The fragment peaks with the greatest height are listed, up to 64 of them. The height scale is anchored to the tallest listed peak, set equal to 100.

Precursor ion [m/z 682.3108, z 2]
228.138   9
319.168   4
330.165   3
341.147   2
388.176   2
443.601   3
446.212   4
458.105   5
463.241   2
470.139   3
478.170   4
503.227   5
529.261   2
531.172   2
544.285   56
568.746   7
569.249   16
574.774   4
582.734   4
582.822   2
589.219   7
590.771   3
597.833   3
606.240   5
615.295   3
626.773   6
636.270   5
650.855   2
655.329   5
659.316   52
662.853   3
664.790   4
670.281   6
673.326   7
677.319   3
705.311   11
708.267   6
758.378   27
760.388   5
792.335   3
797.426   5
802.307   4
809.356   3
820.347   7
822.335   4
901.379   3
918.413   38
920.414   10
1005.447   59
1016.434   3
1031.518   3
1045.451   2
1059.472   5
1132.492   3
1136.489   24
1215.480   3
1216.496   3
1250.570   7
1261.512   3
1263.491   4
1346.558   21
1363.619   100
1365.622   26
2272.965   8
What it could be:
1. INMSC(+57.02)VDPQSGR (confidence 99%)
Modifications: carbamidomethylation on C5
Elemental formula: C53H90N18O20S2
Monoisotopic mass: 1362.6020 Da
Bonds covered: 8 of 11
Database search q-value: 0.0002
Protein match: Adhesin protein (AM587_10016383, W2IWR9)
Location: 88-99
Stretches of unproven order: I1-N2, P8-Q9, G11-R12
Annotation: y3 = 319.168 | y5 = 544.285 | y6 = 659.316 | y6^2+ = 330.165 | y7 = 758.378 | y8 = 918.413 | y9 = 1005.447 | y9^2+ = 503.227 | y10 = 1136.489 | y10^2+ = 568.746 | b2 = 228.138 | b4 = 446.212 | b5 = 606.240 | b6 = 705.311 | b7 = 820.347 | b9 = 1045.451 | b10 = 1132.492 | y8-17 = 901.379 | b5-17 = 589.219 | a6 = 677.319 | prec = 1363.619 | int. DPQ = 341.147

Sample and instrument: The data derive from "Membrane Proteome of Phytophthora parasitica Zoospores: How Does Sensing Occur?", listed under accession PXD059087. The sample was taken from Phytophthora nicotianae. Experimental condition: material: zoospore flagella membrane fraction; time: zoospore stage; medium: V8 liquid medium, then 2% water agar for 7 days, zoospores released in water; extract: membrane-enriched (Mem-PER), SDS-PAGE gel band in-gel tryptic digest. The peptides come from proteins digested with trypsin. Acquired on timsTOF Pro.